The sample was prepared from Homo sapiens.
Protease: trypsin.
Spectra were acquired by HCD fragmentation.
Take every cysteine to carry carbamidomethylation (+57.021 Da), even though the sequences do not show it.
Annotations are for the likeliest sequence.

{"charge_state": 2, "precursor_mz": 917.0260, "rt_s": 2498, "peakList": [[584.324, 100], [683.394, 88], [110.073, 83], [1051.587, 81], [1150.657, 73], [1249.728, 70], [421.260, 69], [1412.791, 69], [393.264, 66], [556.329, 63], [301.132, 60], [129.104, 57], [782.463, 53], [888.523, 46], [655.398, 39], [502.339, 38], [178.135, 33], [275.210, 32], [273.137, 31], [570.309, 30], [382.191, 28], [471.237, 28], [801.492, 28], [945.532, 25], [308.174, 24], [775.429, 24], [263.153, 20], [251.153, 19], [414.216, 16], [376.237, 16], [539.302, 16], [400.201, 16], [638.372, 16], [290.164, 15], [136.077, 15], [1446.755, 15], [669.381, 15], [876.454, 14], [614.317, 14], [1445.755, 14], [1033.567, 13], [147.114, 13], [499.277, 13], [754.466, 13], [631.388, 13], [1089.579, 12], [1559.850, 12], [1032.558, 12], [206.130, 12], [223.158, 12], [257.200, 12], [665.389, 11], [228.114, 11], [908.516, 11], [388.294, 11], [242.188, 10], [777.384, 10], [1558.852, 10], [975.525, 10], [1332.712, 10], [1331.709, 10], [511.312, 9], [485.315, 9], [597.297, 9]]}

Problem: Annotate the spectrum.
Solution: 147.114 [y1 +K], 275.210 [y2 +K], 388.294 [y3 +I], 502.339 [y4 +N], 631.388 [y5 +E], 801.492 [y7 +GL], 888.523 [y8 +S], 1051.587 [y9 +Y], 1150.657 [y10 +V], 1249.728 [y11 +V], 1412.791 [y12 +Y], 775.429 [y13^2 +H], 421.260 [b4], 584.324 [b5 +Y], 683.394 [b6 +V], 782.463 [b7 +V], 945.532 [b8 +Y], 1032.558 [b9 +S], 1089.579 [b10 +G], 1331.709 [b12 +LE], 1445.755 [b13 +N], 1558.852 [b14 +I], 129.104 [y1-H2O], 257.200 [y2-H2O], 485.315 [y4-NH3], 1033.567 [y9-H2O], 665.389 [b6-H2O], 393.264 [a4], 556.329 [a5], 655.398 [a6], 754.466 [a7], 908.516 [precursor-NH3^2], 223.158 [internal LH-CO], 242.188 [internal IK], 251.153 [internal LH], 273.137 [internal HY-CO], 301.132 [internal HY], 308.174 [internal GLH], 400.201 [internal HYV], 414.216 [internal LHY], 471.237 [internal GLHY], 110.073 [imm(H)], 136.077 [imm(Y)], 1332.712 [b12 13C], 1446.755 [b13 13C], 1559.850 [b14 13C]

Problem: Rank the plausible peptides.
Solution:
* LGLHYVVYSGLENIKK, almost certain